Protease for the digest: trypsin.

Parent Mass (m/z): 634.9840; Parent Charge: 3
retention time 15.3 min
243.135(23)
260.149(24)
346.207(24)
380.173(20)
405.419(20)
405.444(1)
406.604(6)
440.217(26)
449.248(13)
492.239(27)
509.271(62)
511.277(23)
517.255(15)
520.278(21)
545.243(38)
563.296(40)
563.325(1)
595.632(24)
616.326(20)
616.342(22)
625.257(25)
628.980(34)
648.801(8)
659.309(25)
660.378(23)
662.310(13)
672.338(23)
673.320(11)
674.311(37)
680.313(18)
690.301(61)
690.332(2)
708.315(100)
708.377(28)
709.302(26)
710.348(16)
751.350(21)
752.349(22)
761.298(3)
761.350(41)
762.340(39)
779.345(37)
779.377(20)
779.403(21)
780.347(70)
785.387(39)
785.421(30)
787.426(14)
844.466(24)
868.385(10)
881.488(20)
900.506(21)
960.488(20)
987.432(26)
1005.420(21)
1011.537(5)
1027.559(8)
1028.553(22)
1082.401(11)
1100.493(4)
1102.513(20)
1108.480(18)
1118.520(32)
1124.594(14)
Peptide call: HPYFYAPELLYYAQK (99%)
Formula: C95H127N19O23
Calculated monoisotopic mass: 1901.9352 Da
Precursor error: -2.7 ppm
Bonds covered: 8 of 14
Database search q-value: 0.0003
Neutral mass: 1901.930 Da
Labelled peaks: 243.135: int EL | 346.207: y3 | 380.173: b3-H2O | 440.217: int LYY | 492.239: y4-NH3 | 509.271: y4 | 517.255: a4 | 545.243: b4 | 628.980: precursor-H2O³⁺ | 672.338: y5 | 680.313: a5 | 690.301: b5-H2O | 708.315: b5 | 761.350: b6-H2O | 779.345: b6 | 779.377: b12²⁺ | 785.421: y6 | 881.488: y7-NH3 | 987.432: b8-H2O | 1027.559: y8 | 1118.520: b9 | 1124.594: y9